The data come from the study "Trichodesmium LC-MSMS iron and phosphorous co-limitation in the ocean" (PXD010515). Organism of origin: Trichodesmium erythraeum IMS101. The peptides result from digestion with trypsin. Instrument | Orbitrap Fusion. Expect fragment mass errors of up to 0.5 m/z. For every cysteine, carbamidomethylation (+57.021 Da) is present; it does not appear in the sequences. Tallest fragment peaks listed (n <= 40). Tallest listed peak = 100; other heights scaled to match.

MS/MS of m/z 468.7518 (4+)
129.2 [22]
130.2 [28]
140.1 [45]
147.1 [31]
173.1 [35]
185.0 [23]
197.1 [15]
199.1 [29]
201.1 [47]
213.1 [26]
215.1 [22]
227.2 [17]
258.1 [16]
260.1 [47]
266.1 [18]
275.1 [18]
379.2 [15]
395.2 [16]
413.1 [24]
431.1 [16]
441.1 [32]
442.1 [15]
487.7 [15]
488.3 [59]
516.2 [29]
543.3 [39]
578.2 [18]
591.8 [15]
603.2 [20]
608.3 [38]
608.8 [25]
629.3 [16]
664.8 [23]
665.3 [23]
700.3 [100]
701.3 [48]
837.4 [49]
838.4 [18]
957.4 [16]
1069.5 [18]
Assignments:
- y6, 700.3
- y4, 488.3
- y7, 837.4
- y6 isotope, 701.3
- y2, 260.1
- y10(2+), 608.3
- y1, 147.1
- a5, 516.2
- b2-18, 213.1
- b4-18, 413.1
- y11(2+), 665.3
- y5, 603.2
- b10-17(2+) or b10-18(2+), 578.2
- y7 isotope, 838.4
- a6, 629.3
- b4, 431.1
- y8-17, 957.4
- y8(2+), 487.7
Match: ETAEIILQHHPDVELK (almost certain, 99%)
PTMs: none
Elemental formula: C83H134N22O27
Theoretical neutral mass: 1870.9789 Da
Backbone bonds with an ion: 10 of 15
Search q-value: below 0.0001
Taxon: Trichodesmium erythraeum
Order taken from the database: E1-E4, L7-Q8, V13-E14